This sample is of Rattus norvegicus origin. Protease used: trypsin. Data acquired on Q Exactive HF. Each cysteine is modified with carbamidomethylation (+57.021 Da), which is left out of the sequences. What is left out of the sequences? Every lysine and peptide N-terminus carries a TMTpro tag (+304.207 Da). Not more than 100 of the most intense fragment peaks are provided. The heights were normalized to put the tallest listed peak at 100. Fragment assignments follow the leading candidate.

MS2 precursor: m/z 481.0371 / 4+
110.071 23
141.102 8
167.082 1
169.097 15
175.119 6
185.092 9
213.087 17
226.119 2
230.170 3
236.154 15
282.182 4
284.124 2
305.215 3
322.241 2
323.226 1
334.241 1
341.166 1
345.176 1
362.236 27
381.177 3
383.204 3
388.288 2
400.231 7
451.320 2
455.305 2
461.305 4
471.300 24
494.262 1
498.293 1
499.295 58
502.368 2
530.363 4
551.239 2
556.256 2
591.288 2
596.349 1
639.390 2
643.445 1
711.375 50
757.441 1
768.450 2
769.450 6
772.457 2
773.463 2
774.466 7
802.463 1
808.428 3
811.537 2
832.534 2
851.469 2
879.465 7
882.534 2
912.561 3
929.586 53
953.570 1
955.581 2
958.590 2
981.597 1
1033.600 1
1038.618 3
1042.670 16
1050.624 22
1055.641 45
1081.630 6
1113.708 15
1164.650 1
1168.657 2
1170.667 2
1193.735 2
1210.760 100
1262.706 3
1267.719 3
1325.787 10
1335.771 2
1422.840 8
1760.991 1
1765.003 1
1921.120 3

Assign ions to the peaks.
175.12 [y1 +R], 400.23 [y3 +PQ], 832.53 [y4 +K], 929.59 [y5 +P], 1042.67 [y6 +L], 1113.71 [y7 +A], 1210.76 [y8 +P], 1325.79 [y9 +D], 1422.84 [y10 +P], 362.24 [b1 +G], 499.30 [b2 +H], 596.35 [b3 +P], 711.38 [b4 +D], 808.43 [b5 +P], 879.47 [b6 +A], 383.20 [y3-NH3], 912.56 [y5-NH3], 1193.74 [y8-NH3], 334.24 [a1], 471.30 [a2], 851.47 [a6], 1921.12 [prec], 141.10 [int PA-CO], 169.10 [int PA], 185.09 [int PD-CO], 213.09 [int PD], 226.12 [int PQ], 282.18 [int PAL], 284.12 [int DPA], 381.18 [int PDPA], 494.26 [int PDPAL], 502.37 [int PK-CO], 530.36 [int PK], 643.45 [int LPK], 811.54 [int PALPK], 110.07 [imm. H], 305.22 [whole tag]

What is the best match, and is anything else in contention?
GHPDPALPKPQR (99%)